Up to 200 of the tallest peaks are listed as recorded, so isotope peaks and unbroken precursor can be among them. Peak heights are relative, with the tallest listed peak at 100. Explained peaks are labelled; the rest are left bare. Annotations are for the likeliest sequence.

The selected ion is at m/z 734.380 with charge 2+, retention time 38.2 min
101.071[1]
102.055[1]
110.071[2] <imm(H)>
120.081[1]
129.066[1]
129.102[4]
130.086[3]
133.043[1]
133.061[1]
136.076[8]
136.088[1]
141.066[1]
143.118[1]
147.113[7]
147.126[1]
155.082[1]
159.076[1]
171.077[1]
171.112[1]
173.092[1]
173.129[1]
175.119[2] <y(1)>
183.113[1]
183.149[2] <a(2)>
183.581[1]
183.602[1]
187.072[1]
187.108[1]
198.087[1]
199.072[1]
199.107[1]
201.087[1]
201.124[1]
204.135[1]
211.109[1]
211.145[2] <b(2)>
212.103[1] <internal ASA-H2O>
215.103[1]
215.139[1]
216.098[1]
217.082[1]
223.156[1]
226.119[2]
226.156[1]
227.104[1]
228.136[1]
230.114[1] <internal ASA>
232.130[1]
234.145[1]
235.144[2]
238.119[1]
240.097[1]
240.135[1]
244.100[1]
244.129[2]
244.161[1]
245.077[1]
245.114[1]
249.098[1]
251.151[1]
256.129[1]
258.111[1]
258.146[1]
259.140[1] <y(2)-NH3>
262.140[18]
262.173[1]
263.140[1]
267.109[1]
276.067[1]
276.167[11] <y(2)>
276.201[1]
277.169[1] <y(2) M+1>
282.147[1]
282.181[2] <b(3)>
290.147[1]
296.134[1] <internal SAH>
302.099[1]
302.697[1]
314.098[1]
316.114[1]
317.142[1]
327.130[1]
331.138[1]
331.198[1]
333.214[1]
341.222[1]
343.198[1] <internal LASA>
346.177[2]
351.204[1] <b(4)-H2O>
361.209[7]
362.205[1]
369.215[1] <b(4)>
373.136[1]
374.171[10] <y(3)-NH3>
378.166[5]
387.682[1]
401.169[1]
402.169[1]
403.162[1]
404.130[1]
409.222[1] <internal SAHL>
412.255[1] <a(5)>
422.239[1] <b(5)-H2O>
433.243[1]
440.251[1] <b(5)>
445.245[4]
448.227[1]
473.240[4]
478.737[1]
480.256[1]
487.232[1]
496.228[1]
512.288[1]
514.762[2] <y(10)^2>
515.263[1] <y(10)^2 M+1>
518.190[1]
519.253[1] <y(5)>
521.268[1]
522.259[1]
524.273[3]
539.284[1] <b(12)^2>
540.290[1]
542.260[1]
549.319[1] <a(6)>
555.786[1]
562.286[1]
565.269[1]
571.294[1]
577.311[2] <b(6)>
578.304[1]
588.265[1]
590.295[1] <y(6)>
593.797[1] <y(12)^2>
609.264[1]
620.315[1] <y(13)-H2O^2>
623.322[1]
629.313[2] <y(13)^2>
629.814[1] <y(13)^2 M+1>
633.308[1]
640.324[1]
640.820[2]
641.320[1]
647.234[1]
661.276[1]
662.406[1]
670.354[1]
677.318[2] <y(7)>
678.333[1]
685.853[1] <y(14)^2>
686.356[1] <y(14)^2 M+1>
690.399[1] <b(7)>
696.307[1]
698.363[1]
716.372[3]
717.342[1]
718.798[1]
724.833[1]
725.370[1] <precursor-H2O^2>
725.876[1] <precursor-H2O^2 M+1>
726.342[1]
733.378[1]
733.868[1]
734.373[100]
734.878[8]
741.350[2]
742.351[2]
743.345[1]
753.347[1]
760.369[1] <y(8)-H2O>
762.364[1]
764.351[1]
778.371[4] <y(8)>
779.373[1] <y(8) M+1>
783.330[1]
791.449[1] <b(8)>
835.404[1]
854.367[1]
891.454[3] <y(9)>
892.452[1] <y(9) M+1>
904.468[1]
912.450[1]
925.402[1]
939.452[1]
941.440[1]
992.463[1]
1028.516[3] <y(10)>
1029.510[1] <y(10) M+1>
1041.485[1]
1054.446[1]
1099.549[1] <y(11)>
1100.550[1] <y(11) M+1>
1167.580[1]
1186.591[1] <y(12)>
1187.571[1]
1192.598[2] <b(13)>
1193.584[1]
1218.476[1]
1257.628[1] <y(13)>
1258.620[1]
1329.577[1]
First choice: PLASAHLTSAAGDTR, high
Molecular formula: C61H102N20O22; Share of listed intensity explained: 23%

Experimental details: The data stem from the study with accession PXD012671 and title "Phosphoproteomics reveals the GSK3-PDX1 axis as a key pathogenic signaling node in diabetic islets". Species listed for the study: Homo sapiens and Mus musculus. The sample: material: pancreatic islets. The sample was digested using trypsin. Acquired on Q Exactive with HCD.